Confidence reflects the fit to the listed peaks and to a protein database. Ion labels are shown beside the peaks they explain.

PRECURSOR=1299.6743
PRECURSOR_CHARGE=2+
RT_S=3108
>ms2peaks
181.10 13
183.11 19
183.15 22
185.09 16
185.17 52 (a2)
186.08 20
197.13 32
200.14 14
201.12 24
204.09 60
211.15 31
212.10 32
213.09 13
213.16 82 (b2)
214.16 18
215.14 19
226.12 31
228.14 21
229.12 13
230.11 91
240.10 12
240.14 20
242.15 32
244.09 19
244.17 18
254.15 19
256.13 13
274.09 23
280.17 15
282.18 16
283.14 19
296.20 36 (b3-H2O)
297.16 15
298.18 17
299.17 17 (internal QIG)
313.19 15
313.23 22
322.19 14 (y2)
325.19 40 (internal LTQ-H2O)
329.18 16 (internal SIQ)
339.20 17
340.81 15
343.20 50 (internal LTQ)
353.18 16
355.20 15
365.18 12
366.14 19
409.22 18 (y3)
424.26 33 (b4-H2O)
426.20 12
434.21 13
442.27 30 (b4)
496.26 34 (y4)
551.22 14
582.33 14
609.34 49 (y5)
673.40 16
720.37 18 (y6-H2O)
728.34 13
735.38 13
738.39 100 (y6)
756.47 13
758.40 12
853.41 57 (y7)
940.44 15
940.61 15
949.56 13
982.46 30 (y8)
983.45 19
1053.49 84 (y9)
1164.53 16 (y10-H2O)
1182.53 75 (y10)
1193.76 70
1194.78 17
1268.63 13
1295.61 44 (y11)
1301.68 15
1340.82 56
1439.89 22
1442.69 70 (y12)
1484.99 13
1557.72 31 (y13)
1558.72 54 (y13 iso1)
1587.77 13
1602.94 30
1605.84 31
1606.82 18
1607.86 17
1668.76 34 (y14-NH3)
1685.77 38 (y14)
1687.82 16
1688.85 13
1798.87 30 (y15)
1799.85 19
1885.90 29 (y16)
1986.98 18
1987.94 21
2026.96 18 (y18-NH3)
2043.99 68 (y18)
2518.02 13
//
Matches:
* VLTQIGTSIQDFIEAEDELSSFR [0.99]
PTMs: none | Error: +18.5 ppm | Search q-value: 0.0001 | Measured neutral mass: 2597.334 Da

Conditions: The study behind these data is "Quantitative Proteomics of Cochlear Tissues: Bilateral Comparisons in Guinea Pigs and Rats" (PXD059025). Species listed for the study: Rattus norvegicus and Cavia porcellus. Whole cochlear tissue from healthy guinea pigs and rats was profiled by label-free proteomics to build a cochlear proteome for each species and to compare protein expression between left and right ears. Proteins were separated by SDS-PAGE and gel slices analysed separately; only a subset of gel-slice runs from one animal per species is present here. Sample details: run type: fraction series; material: cochlea (whole tissue); health: healthy; extract: SDS-PAGE in-gel trypsin digest; fraction: gel slice 4. The enzyme used for digestion was trypsin. Mass spectrometer: Q Exactive. Fragmentation method: HCD.